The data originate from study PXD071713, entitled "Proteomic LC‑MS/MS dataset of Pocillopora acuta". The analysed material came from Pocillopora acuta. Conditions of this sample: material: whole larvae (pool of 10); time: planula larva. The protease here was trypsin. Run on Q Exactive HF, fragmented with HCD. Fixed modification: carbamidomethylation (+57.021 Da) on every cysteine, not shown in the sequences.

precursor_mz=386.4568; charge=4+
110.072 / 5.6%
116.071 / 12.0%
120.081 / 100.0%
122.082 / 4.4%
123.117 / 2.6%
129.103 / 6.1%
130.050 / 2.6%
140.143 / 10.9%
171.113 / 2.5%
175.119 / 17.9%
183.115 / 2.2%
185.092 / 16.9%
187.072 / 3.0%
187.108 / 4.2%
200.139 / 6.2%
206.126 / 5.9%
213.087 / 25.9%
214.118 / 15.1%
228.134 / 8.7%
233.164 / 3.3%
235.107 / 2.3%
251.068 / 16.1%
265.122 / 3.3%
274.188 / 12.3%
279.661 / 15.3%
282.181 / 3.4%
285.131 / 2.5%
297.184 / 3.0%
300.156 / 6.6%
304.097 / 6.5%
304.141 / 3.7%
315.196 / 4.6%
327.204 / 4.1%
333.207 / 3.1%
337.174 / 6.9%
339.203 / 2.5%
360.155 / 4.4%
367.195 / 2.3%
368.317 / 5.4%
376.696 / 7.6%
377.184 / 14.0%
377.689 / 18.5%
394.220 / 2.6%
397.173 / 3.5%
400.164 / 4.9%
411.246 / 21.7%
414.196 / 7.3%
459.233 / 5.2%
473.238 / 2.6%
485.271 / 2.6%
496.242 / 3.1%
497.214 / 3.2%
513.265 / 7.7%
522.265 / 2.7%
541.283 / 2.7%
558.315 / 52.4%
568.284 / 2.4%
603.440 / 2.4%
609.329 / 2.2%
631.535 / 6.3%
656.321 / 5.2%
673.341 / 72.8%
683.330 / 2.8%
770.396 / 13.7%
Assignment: VNLGEIFPDFHVR
Probability: 99%
Next best: none found
PTMs: none
Calculated mass: 1541.7991 Da
Precursor error: -0.6 ppm
Cleavages seen: 10 of 12
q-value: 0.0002
Source protein: Thioredoxin domain-containing protein (pdam_00009060, A0A3M6T9B1)
Position in protein: 2-14
Precursor neutral mass: 1541.798 Da
Annotated peaks: immonium H (110.072); immonium F (120.081); internal LG (171.113); y1 (175.119); internal PD-CO (185.092); internal GE (187.072); internal NL-CO (200.139); y3 2+ (206.126); internal PD (213.087); b2 (214.118); internal NL (228.134); y2 (274.188); y4 2+ (279.661); internal LGE (300.156); b3 (327.204); y5 2+ (337.174); internal FPD (360.155); b4-NH3 (367.195); y6-H2O 2+ (376.696); y6-NH3 2+ (377.184); y3-NH3 (394.220); internal DFH (400.164); y3 (411.246); internal NLGE (414.196); y7 2+ (459.233); internal IFPD (473.238); a5 (485.271); b5-NH3 (496.242); internal PDFH (497.214); b5 (513.265); y4-NH3 (541.283); y4 (558.315); b6-NH3 (609.329); y5-NH3 (656.321); y5 (673.341); y6 (770.396)